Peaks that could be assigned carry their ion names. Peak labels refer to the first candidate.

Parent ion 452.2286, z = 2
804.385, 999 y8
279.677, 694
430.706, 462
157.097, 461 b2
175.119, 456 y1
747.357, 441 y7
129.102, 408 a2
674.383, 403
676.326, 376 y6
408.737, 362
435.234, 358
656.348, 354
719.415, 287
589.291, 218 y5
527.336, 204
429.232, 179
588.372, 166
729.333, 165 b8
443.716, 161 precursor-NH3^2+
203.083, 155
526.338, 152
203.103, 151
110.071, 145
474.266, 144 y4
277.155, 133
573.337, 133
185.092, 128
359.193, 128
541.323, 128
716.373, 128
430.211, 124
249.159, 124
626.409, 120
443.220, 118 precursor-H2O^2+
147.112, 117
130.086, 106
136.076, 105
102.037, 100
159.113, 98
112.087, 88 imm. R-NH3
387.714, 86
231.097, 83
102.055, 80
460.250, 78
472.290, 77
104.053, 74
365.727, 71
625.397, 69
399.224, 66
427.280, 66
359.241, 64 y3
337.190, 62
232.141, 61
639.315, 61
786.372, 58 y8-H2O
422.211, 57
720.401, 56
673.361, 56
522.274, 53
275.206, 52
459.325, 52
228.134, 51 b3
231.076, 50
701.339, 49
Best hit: VGASDDLAR (fairly confident, 90%)
Elemental formula: C36H62N12O15; Monoisotopic mass: 902.4458 Da; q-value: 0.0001

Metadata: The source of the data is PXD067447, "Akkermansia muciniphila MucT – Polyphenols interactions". The biological material was derived from Akkermansia muciniphila ATCC BAA-835. Protease for the digest: trypsin. Acquisition details: instrument Orbitrap Exploris 480, fragmentation HCD.